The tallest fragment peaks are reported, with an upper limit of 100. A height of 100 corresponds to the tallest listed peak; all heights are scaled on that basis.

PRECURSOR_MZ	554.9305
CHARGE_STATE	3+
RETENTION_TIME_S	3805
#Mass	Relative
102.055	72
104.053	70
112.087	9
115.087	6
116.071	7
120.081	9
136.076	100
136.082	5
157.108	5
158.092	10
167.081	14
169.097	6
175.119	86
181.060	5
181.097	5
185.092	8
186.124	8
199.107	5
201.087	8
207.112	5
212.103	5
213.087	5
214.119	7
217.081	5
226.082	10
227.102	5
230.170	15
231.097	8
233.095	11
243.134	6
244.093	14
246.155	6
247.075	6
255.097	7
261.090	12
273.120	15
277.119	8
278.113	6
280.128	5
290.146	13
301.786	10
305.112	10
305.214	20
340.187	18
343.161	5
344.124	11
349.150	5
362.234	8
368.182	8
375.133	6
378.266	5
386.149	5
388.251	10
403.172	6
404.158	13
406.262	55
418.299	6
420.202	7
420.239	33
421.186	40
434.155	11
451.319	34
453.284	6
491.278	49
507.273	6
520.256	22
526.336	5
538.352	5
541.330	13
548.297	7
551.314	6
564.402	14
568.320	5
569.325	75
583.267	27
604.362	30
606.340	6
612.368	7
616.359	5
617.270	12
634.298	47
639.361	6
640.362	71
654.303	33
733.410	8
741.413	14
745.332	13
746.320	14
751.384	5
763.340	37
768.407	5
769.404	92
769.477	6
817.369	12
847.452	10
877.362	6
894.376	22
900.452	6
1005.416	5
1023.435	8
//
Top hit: [+304.2071]-TYAEMENVMDR [99%]
Calculated monoisotopic mass: 1661.7714 Da
Precursor mass error: -1.0 ppm
Neutral mass: 1661.770 Da
Residues the ladder does not order: none
Identified fragments: 175.12 y1+ +R, 290.15 y2+ +D, 421.19 y3+ +M, 520.26 y4+ +V, 634.30 y5+ +N, 763.34 y6+ +E, 894.38 y7+ +M, 406.26 b1+ +[+304.2071]-T, 569.33 b2+ +Y, 640.36 b3+ +A, 769.40 b4+ +E, 900.45 b5+ +M, 157.11 y1-H2O+, 158.09 y1-NH3+, 273.12 y2-NH3+, 403.17 y3-H2O+, 404.16 y3-NH3+, 617.27 y5-NH3+, 745.33 y6-H2O+, 746.32 y6-NH3+, 877.36 y7-NH3+, 1005.42 y8-H2O+, 551.31 b2-H2O+, 378.27 a1+, 541.33 a2+, 612.37 a3+, 741.41 a4+, 186.12 internal NV-CO, 201.09 internal AE, 214.12 internal NV, 226.08 internal EN-H2O, 233.10 internal EM-CO, 244.09 internal EN, 247.08 internal MD, 261.09 internal EM, 343.16 internal ENV, 375.13 internal MEN, 102.06 E immonium, 104.05 M immonium, 112.09 R-NH3 immonium, 136.08 Y immonium, 305.21 whole tag

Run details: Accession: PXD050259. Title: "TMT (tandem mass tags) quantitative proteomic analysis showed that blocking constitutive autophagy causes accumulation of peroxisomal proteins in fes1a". Material from Arabidopsis thaliana was analysed. Peptides were produced with trypsin as the protease. Spectra were recorded on Q Exactive HF using HCD fragmentation.